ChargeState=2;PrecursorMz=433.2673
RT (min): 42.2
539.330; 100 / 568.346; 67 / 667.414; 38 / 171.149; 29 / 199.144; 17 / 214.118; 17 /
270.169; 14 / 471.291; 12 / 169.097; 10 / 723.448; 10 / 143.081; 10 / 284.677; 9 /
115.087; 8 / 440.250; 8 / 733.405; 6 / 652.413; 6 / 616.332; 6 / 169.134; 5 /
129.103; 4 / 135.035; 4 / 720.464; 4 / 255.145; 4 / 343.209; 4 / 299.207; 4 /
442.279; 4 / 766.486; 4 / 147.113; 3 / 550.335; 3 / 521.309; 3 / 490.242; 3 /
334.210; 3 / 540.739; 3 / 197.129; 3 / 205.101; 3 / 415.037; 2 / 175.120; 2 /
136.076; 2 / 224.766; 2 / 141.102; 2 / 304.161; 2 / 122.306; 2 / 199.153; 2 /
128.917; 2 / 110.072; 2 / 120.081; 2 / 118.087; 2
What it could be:
- AAALLPGPR	0.90
- AAALPLGPR	0.05
The order of two neighbouring residues is in doubt.
Modified residues: none
Calculated monoisotopic mass: 864.5181 Da
Precursor error: +2.2 ppm
Intensity explained: 38%
Backbone bonds with an ion: 4 of 8
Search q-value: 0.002
Protein's organism: Homo sapiens
Order taken from the database: L5-P8
Peak assignments under the best match:
  115.087 a2
  143.081 b2
  175.120 y1
  214.118 b3
  255.145 y2-NH3
  270.169 y5 2+
  539.330 y5
  652.413 y6
  723.448 y7
Likely co-fragmented peptide: VVVPPVGAK (2+, m/z 433.28): y1 147.113, b2 199.144, y5 471.291, y6 568.346, y7 667.414, y8 766.486

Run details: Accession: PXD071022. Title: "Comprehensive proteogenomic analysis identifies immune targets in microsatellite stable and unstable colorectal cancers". Organism(s): Homo sapiens. Recorded for this sample: material: primary tumor tissue (colon); clinical group: gastrointestinal stromal tumor; extract: HLA class I peptides (W6/32 immunoprecipitation). The experiment did not involve protease digestion of the sample. Note that the instrument was Orbitrap Ascend.